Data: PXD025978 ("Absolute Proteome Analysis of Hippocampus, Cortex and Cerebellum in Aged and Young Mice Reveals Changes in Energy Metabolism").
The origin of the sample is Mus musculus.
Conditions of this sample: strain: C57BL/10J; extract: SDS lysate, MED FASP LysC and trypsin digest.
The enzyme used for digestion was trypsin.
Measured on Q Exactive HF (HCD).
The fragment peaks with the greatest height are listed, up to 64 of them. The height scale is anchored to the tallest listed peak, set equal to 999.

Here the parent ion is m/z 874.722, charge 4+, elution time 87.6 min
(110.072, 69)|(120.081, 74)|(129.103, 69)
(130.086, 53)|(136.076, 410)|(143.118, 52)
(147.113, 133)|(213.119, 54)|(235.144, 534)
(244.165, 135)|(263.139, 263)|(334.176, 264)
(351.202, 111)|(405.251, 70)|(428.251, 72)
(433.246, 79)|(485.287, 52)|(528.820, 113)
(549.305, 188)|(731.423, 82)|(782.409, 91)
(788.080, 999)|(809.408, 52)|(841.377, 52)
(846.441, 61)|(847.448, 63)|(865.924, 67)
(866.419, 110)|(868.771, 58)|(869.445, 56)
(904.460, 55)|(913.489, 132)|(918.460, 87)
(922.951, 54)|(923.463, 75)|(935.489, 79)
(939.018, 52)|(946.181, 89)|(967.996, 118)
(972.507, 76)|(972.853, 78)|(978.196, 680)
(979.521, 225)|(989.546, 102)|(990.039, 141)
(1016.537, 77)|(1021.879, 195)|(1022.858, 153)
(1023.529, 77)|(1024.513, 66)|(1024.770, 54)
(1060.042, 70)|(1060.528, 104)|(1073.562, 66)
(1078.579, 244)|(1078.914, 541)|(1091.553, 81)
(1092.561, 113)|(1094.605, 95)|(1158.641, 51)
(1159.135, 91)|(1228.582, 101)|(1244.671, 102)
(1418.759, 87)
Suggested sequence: YVAVMPPHIGDQPLTGAYTVTLDGRGPSRVISK, probability 90%
PTMs: none
Theoretical neutral mass: 3494.8344 Da
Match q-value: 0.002
Measured neutral mass: 3494.859 Da
Fragment matches:
- 110.072: imm(H)
- 129.103: y1-H2O
- 130.086: y1-NH3
- 136.076: imm(Y)
- 147.113: y1
- 235.144: a2
- 263.139: b2
- 334.176: b3
- 405.251: a4
- 433.246: b4
- 528.820: y10^2
- 913.489: y26^3
- 939.018: y18^2
- 978.196: y28^3
- 989.546: y19^2
- 1021.879: y29^3
- 1078.579: y31^3
- 1078.914: y31^3 M+1
- 1094.605: y21^2
- 1158.641: y22^2
- 1159.135: y22^2 M+1
- 1244.671: y24^2